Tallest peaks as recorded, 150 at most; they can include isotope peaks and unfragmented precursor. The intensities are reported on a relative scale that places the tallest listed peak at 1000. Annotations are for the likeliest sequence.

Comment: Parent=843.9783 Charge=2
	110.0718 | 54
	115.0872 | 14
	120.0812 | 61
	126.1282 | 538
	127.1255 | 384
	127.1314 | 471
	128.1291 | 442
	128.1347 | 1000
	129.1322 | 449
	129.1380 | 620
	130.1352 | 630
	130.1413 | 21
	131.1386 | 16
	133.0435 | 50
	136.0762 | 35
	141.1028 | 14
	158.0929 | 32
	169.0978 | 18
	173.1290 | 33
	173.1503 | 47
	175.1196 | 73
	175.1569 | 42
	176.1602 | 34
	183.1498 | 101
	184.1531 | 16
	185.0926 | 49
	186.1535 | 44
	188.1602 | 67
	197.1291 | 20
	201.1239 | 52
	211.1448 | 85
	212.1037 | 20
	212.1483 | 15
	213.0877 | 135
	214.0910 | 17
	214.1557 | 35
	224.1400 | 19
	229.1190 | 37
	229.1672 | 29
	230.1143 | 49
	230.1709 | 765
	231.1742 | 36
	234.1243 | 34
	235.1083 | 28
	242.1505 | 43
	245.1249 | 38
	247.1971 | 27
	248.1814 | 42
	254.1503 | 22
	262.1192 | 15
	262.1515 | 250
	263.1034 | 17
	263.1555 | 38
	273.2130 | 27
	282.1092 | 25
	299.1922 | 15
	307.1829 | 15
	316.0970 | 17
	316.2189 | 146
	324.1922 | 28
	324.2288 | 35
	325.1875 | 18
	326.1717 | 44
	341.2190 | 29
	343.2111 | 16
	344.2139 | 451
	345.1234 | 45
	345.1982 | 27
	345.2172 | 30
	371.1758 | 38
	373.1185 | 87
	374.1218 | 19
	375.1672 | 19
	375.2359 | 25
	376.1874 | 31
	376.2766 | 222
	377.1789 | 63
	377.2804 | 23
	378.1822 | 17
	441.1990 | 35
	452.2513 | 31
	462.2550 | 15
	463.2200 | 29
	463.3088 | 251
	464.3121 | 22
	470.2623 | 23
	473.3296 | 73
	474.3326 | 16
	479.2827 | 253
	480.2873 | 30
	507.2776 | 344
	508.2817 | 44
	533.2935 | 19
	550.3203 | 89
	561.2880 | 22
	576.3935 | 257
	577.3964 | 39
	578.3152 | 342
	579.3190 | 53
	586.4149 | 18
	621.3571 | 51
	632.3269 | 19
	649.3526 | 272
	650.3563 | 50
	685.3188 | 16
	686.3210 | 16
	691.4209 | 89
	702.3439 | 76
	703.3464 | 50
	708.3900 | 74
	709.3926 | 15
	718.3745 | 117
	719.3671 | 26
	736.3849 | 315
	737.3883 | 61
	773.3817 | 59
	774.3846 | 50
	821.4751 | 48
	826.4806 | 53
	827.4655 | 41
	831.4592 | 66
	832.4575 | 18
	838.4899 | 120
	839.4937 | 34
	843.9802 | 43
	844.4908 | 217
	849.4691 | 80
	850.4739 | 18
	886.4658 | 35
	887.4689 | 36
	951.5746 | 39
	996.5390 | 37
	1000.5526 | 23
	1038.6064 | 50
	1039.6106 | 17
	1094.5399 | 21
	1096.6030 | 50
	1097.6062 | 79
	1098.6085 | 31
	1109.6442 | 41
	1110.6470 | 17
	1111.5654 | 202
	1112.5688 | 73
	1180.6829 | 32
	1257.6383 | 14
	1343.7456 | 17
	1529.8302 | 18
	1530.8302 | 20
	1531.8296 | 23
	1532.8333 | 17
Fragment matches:
  376.2766 y1
  463.3088 y2
  576.3935 y3
  691.4209 y4
  838.4899 y5
  951.5746 y6
  1038.6064 y7
  1109.6442 y8
  1180.6829 y9
  1343.7456 y10
  344.2139 b1
  507.2776 b2
  578.3152 b3
  649.3526 b4
  736.3849 b5
  849.4691 b6
  996.5390 b7
  1111.5654 b8
  561.2880 b3-NH3
  632.3269 b4-NH3
  718.3745 b5-H2O
  831.4592 b6-H2O
  1094.5399 b8-NH3
  316.2189 a1
  479.2827 a2
  550.3203 a3
  621.3571 a4
  708.3900 a5
  821.4751 a6
  843.9802 parent++
  173.1290 int(SI-CO)
  201.1239 int(SI)
  212.1037 int(AAS-H2O)
  229.1190 int(N[Deamidated]I)
  230.1143 int(AAS)
  235.1083 int(YA)
  263.1034 int(FN[Deamidated])
  376.1874 int(IFN[Deamidated])
  463.2200 int(SIFN[Deamidated])
  120.0812 imm F
  136.0762 imm Y
  230.1709 intact tag
  126.1282 reporter
  127.1255 reporter
  127.1314 reporter
  128.1291 reporter
  128.1347 reporter
  129.1322 reporter
  129.1380 reporter
  130.1352 reporter
  130.1413 reporter
  131.1386 reporter
  231.1742 intact tag M+1
  345.2172 b1 M+1
  377.2804 y1 M+1
  464.3121 y2 M+1
  480.2873 a2 M+1
  508.2817 b2 M+1
  577.3964 y3 M+1
  579.3190 b3 M+1
  650.3563 b4 M+1
  709.3926 a5 M+1
  719.3671 b5-H2O M+1
  737.3883 b5 M+1
  832.4575 b6-H2O M+1
  839.4937 y5 M+1
  850.4739 b6 M+1
  1039.6106 y7 M+1
  1110.6470 y8 M+1
  1112.5688 b8 M+1
Best hit: [TMT6plex]-NYAASIFN[Deamidated]ISK[TMT6plex] [99%]
Precursor error: +1.6 ppm; Explained intensity: 76%; Cleavages seen: 10 of 10; Precursor neutral mass: 1685.942 Da; Order not fixed by the main ion series: none

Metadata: The biological material was derived from Mus musculus. Experimental condition: strain: C57BL/6J; material: pancreatic islets.